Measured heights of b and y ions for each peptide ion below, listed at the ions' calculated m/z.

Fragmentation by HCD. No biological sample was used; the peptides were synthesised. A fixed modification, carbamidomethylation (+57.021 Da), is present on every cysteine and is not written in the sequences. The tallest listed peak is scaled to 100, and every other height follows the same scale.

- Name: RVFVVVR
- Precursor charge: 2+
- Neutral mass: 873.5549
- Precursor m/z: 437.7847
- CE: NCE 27
mz | RelativeIntensity [%] | Annotation
--- | --- | ---
175.119 | 100.0 | y1
256.177 | 2.3 | b2
274.187 | 3.7 | y2
301.195 | 2.7 | b5(2+)
373.256 | 3.1 | y3
403.245 | 3.3 | b3
472.324 | 6.2 | y4
502.314 | 22.1 | b4
601.382 | 57.2 | b5
619.393 | 30.6 | y5
700.450 | 66.0 | b6
718.461 | 40.0 | y6

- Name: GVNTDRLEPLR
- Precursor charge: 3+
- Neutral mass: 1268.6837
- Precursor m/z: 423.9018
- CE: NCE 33
mz | RelativeIntensity [%] | Annotation
--- | --- | ---
157.097 | 15.5 | b2
175.119 | 27.6 | y1
193.132 | 2.2 | y3(2+)
271.140 | 1.1 | b3
288.203 | 1.5 | y2
322.162 | 0.1 | b6(2+)
372.188 | 0.1 | b4
385.256 | 27.8 | y3
392.245 | 23.0 | y6(2+)
449.759 | 6.8 | y7(2+)
500.283 | 18.1 | y8(2+)
514.298 | 4.2 | y4
548.293 | 10.9 | b10(2+)
557.304 | 100.0 | y9(2+)
606.838 | 0.2 | y10(2+)
627.382 | 4.5 | y5
643.316 | 0.2 | b6
756.400 | 0.1 | b7
885.442 | 0.1 | b8

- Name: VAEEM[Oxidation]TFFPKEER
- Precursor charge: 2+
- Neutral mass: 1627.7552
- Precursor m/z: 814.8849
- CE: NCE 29
mz | RelativeIntensity [%] | Annotation
--- | --- | ---
171.113 | 19.7 | b2
175.119 | 14.6 | y1
300.155 | 13.8 | b3
304.162 | 24.5 | y2
429.198 | 7.6 | b4
433.204 | 10.4 | y3
561.299 | 5.1 | y4
576.233 | 1.9 | b5
600.790 | 9.0 | y9(2+)
658.352 | 100.0 | y5
665.311 | 14.1 | y10(2+)
729.832 | 15.8 | y11(2+)
765.351 | 16.0 | y12(2+)
805.420 | 56.0 | y6
824.349 | 4.4 | b7
952.489 | 37.3 | y7
1053.536 | 47.9 | y8
1200.572 | 14.0 | y9
1325.608 | 1.7 | b11
1329.614 | 8.6 | y10
1458.657 | 3.8 | y11
1529.694 | 1.5 | y12

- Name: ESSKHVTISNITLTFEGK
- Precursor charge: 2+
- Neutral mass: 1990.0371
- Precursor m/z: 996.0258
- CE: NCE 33
mz | RelativeIntensity [%] | Annotation
--- | --- | ---
147.113 | 91.9 | y1
204.134 | 100.0 | y2
333.177 | 50.4 | y3
432.209 | 27.0 | b4
480.245 | 83.0 | y4
542.275 | 11.9 | b10(2+)
569.268 | 23.4 | b5
581.293 | 98.8 | y5
598.817 | 8.5 | b11(2+)
668.336 | 65.8 | b6
694.377 | 29.6 | y6
705.883 | 10.9 | b13(2+)
769.384 | 25.8 | b7
780.425 | 30.4 | y14(2+)
795.425 | 47.0 | y7
844.473 | 19.2 | y15(2+)
882.468 | 25.8 | b8
908.509 | 15.4 | y8
931.505 | 10.2 | y17(2+)
1083.543 | 19.3 | b10
1109.584 | 39.6 | y10
1222.668 | 17.4 | y11
1297.675 | 11.2 | b12
1323.715 | 64.9 | y12
1422.784 | 36.7 | y13
1559.843 | 31.8 | y14

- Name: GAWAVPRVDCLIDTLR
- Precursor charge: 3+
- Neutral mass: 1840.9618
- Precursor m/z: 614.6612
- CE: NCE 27
mz | RelativeIntensity [%] | Annotation
--- | --- | ---
129.066 | 1.7 | b2
175.119 | 1.0 | y1
288.203 | 0.3 | y2
309.184 | 0.7 | y5(2+)
315.145 | 13.1 | b3
386.182 | 15.6 | b4
389.251 | 4.2 | y3
485.251 | 6.6 | b5
504.278 | 6.0 | y4
613.311 | 0.3 | b11(2+)
617.362 | 5.4 | y5
630.840 | 1.0 | y10(2+)
669.853 | 0.2 | b12(2+)
679.366 | 100.0 | y11(2+)
728.901 | 59.9 | y12(2+)
730.446 | 1.1 | y6
764.419 | 93.1 | y13(2+)
857.459 | 18.6 | y14(2+)
890.476 | 2.3 | y7
952.500 | 0.3 | b9
1005.503 | 0.5 | y8
1104.572 | 0.3 | y9
1112.531 | 0.8 | b10
1225.615 | 0.7 | b11

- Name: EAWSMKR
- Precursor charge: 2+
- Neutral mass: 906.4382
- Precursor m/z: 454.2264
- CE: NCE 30
mz | RelativeIntensity [%] | Annotation
--- | --- | ---
175.119 | 30.3 | y1
201.087 | 9.2 | b2
261.147 | 7.8 | y4(2+)
303.214 | 15.0 | y2
354.187 | 42.7 | y5(2+)
387.166 | 1.9 | b3
389.705 | 18.3 | y6(2+)
434.254 | 27.1 | y3
474.198 | 0.8 | b4
521.286 | 100.0 | y4
707.366 | 50.5 | y5
778.403 | 6.6 | y6

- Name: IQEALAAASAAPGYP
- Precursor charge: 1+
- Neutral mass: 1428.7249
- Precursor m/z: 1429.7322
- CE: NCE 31
mz | RelativeIntensity [%] | Annotation
--- | --- | ---
242.150 | 46.4 | b2
279.134 | 27.8 | y2
371.193 | 39.1 | b3
433.208 | 50.5 | y4
442.230 | 70.9 | b4
555.314 | 44.1 | b5
626.351 | 65.6 | b6
697.388 | 100.0 | b7
768.425 | 78.0 | b8
855.457 | 45.1 | b9